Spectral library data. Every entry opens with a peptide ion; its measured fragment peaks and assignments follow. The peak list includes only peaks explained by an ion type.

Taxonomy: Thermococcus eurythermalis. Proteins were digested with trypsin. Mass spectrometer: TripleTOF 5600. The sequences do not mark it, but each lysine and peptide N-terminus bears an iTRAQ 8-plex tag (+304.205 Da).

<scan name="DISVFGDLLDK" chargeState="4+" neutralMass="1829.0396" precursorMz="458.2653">
<moz>420.241 602.337 566.334 620.351 320.122 451.310 719.427 533.322 1038.526 679.419 701.403 505.328 201.122 205.096</moz>
<abundance>100.0 46.2 37.2 34.8 33.4 26.4 18.0 16.5 16.5 15.5 15.4 14.4 13.7 11.7</abundance>
<ann>"b1" "b3-18" "y2" "b3" "int FGD" "y1" "b4" "b2" "b7" "y3" "b4-18" "a2" "int IS" "int FG"</ann>
</scan>
Reliability: confident, 99%

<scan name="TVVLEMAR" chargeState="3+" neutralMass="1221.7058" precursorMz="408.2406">
<moz>406.258 619.325 175.117 505.323 377.196 506.237 243.132 158.091 477.332 487.310 229.133 215.140 360.169 213.158 246.156</moz>
<abundance>100.0 86.3 79.1 77.7 60.9 56.3 43.1 35.9 31.9 31.4 30.3 24.8 21.5 17.7 13.8</abundance>
<ann>"b1" "y5" "y1" "b2" "y3" "y4" "int LE" "y1-17" "a2" "b2-18" "y2-17" "int LE-28" "y3-17" "int VL" "y2"</ann>
</scan>
Reliability: confident, 99%

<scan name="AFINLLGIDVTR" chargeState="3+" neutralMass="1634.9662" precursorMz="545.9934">
<moz>660.360 523.312 750.432 376.250 773.445 636.399 175.120 495.316 286.138 603.343 490.266 863.545 642.343 259.137 608.397 348.254</moz>
<abundance>100.0 64.8 58.9 42.6 38.6 27.6 18.6 17.7 13.0 13.0 12.6 12.6 11.4 11.0 11.0 9.4</abundance>
<ann>"y6" "b2" "b4" "b1" "y7" "b3" "y1" "a2" "int GID" "y5" "y4" "b5" "y6-18" "y2-17" "a3" "a1"</ann>
</scan>
Reliability: confident, 99%

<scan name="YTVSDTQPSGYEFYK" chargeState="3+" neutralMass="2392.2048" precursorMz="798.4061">
<moz>451.314 468.273 614.376 668.389 1099.553 761.449 136.076 569.317 870.461 551.316 755.418 534.220 305.210 185.093 157.097 650.386 1110.579 1053.543 440.276 953.492 1197.610 1294.663 640.393</moz>
<abundance>100.0 96.8 73.4 73.1 62.8 56.3 53.6 52.9 51.5 35.3 28.0 26.6 25.6 22.2 21.2 19.5 18.2 17.5 16.3 16.3 16.2 15.9 15.7</abundance>
<ann>"y1" "b1" "y2" "b3" "b7" "y3" "immonium Y" "b2" "b5" "b2-18" "b4" "int PSGYE" "whole tag" "int PS" "int PS-28" "b3-18" "y6" "y5" "a1" "b6-18" "y7" "y8" "a3"</ann>
</scan>
Reliability: confident, 99%

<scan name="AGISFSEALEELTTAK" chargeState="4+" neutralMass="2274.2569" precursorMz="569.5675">
<moz>433.268 451.314 546.349 522.352 615.372 633.385 376.244 623.401 724.448 518.354 243.133 207.111 259.090 288.118 215.139 305.209 780.450 217.081 235.107 1067.578 185.128 314.171 157.133 762.436 849.458 102.056</moz>
<abundance>100.0 64.3 61.6 61.3 57.4 45.1 40.3 28.7 24.2 22.3 20.9 18.5 17.7 17.6 14.9 14.8 14.7 14.5 11.9 11.3 11.1 10.2 9.7 9.0 8.2 7.8</abundance>
<ann>"b2" "y1" "b3" "y2" "b4-18" "b4" "b1" "y3" "y4" "a3" "int LE" "int SF-28" "int EE" "int SEA" "int LT" "whole tag" "b5" "int SE" "int SF" "b8" "int AL" "int EAL" "int AL-28" "b5-18" "b6-18" "immonium E"</ann>
</scan>
Reliability: confident, 99%

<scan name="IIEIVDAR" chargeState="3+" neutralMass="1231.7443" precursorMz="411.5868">
<moz>246.156 418.293 702.372 305.211 361.184 460.256 175.118 573.330 390.299 660.419 531.389 158.094 684.357 344.156</moz>
<abundance>100.0 90.6 34.6 28.2 27.4 25.9 25.8 24.1 22.4 20.0 18.4 12.0 10.6 8.0</abundance>
<ann>"y2" "b1" "y6" "whole tag" "y3" "y4" "y1" "y5" "a1" "b3" "b2" "y1-17" "y6-18" "y3-17"</ann>
</scan>
Reliability: confident, 99%